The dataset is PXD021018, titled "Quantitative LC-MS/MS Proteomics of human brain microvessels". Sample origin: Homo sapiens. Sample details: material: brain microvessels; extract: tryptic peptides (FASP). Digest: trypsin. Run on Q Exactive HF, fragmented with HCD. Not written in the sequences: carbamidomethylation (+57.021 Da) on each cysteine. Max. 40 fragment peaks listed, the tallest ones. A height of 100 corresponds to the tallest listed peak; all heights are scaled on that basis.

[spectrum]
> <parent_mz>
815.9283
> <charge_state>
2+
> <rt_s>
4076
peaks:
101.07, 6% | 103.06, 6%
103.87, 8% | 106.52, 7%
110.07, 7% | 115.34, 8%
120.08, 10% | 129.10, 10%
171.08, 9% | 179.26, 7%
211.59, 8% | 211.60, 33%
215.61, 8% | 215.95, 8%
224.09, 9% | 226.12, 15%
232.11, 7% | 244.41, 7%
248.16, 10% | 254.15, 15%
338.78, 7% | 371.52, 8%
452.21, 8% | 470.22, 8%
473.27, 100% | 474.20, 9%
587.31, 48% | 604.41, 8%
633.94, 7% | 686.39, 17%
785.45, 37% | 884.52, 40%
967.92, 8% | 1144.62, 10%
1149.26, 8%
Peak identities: y2 +TK at 248.16, y4 +PQ at 473.27, y5 +N at 587.31, y6 +V at 686.39, y7 +V at 785.45, y8 +V at 884.52, y1-H2O at 129.10, b3-H2O at 254.15, b5-H2O at 470.22, internal-PQ at 226.12, internal-DCVV at 474.20, imm Q at 101.07
Best hit: GTLTDCVVVVNPQTK
Confidence: very likely
Modifications: only the fixed ones
Calculated mass: 1629.8396 Da
Intensity explained: 60%
Peptide ends: one end was not made by the enzyme
Residues whose order the peaks leave open: G1-V7, P12-Q13, T14-K15